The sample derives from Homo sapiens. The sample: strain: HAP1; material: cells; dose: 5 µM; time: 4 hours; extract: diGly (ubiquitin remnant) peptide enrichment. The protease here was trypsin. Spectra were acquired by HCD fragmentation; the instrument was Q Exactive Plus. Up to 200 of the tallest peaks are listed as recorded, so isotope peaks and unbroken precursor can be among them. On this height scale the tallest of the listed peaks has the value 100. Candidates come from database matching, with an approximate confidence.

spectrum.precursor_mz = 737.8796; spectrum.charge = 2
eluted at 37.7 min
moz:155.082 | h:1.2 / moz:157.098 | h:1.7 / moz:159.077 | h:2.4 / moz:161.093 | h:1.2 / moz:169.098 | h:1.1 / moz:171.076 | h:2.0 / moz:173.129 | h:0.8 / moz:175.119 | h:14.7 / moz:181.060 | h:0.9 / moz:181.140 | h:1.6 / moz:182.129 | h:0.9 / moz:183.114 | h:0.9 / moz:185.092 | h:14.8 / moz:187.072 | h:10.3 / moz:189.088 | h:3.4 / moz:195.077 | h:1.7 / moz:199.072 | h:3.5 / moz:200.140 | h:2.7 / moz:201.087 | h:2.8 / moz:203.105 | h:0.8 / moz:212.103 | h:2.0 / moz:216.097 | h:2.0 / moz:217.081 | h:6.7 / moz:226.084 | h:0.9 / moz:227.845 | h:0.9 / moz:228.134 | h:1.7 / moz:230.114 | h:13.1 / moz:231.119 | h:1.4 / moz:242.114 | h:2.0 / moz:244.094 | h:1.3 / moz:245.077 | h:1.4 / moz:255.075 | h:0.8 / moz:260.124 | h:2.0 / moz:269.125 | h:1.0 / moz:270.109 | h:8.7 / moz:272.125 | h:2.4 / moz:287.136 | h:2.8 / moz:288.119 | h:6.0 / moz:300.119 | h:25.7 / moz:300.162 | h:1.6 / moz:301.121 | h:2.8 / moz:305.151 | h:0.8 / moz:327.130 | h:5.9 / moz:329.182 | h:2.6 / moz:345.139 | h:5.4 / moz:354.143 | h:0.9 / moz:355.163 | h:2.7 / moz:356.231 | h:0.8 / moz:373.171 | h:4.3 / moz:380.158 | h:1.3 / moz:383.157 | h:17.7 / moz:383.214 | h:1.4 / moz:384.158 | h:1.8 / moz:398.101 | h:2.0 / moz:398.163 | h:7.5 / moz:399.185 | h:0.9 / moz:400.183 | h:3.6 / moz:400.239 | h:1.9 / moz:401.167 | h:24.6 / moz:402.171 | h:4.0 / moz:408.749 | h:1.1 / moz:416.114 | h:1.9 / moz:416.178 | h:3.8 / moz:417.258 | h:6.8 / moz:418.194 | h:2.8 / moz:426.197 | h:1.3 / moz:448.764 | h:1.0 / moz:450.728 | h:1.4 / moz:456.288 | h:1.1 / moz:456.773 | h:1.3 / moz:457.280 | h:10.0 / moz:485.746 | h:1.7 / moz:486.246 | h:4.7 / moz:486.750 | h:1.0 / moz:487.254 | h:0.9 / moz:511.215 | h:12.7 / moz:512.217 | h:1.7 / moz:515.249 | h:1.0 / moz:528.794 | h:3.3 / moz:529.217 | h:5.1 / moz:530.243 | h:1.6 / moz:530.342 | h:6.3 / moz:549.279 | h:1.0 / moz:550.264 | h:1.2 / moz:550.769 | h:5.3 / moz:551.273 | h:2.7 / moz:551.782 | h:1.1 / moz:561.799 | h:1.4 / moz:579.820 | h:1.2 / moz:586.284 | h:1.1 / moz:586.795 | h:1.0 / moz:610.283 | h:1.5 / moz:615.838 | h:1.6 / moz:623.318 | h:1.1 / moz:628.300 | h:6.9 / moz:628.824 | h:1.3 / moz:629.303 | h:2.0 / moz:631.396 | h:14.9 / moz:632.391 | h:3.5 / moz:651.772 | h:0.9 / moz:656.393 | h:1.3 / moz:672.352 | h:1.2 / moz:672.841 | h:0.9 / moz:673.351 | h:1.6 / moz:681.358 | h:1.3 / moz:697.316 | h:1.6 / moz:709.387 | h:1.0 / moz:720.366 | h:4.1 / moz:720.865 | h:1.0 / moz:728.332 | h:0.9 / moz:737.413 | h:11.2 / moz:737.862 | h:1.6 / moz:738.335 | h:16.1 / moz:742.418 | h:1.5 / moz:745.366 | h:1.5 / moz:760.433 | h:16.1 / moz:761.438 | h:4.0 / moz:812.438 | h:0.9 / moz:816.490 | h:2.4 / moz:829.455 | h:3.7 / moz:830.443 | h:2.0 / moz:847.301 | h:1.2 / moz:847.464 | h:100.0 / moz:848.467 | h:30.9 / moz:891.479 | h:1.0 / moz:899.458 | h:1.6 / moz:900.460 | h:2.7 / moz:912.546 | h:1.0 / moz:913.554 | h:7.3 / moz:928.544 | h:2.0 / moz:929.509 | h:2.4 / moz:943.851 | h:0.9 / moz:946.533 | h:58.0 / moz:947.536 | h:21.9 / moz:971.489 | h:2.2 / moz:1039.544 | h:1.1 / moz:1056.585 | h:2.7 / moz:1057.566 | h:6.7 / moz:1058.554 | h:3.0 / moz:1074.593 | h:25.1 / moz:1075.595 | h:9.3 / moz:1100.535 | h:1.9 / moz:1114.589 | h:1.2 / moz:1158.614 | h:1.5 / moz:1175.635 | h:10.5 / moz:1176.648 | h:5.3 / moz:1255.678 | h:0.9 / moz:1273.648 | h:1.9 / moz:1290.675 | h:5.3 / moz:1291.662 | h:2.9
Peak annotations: 175.119 y1 +R, 417.258 y2 +K[GG], 530.342 y3 +L, 631.396 y4 +T, 760.433 y5 +E, 847.464 y6 +S, 946.533 y7 +V, 1074.593 y8 +Q, 1175.635 y9 +T, 1290.675 y10 +D, 681.358 y11++ +A, 185.092 b2 +[Acetyl]-AA, 300.119 b3 +D, 401.167 b4 +T, 628.300 b6 +QV, 742.418 y5-H2O, 829.455 y6-H2O, 830.443 y6-NH3, 929.509 y7-NH3, 1056.585 y8-H2O, 1057.566 y8-NH3, 528.794 y8-H2O++, 1158.614 y9-NH3, 1273.648 y10-NH3, 672.352 y11-H2O++, 672.841 y11-NH3++, 383.157 b4-H2O, 511.215 b5-H2O, 610.283 b6-H2O, 697.316 b7-H2O, 157.098 a2, 272.125 a3, 373.171 a4, 159.077 internal AD-CO, 187.072 internal AD, 189.088 internal DT-CO, 199.072 internal DT-H2O, 200.140 internal QV-CO, 212.103 internal TQ-H2O, 217.081 internal DT, 228.134 internal QV, 230.114 internal TQ, 270.109 internal ADT-H2O, 288.119 internal ADT, 327.130 internal DTQ-H2O, 329.182 internal TQV, 345.139 internal DTQ, 356.231 internal LK[GG], 416.178 internal ADTQ, 457.280 internal TLK[GG], 231.119 internal TQ isotope, 301.121 b3 isotope, 384.158 b4-H2O isotope, 402.171 b4 isotope, 512.217 b5-H2O isotope, 629.303 b6 isotope, 761.438 y5 isotope, 848.467 y6 isotope, 947.536 y7 isotope, 1075.595 y8 isotope, 1176.648 y9 isotope
Suggested sequence: [Acetyl]-AADTQVSETLK[GG]R
ID confidence: 99%
Modifications: acetylation on the N-terminus and a diglycine remnant of ubiquitin on K11 | Formula: C60H103N19O24 | Mass error: +1.6 ppm | Bonds covered: 11 of 11 | Residues whose order the peaks leave open: none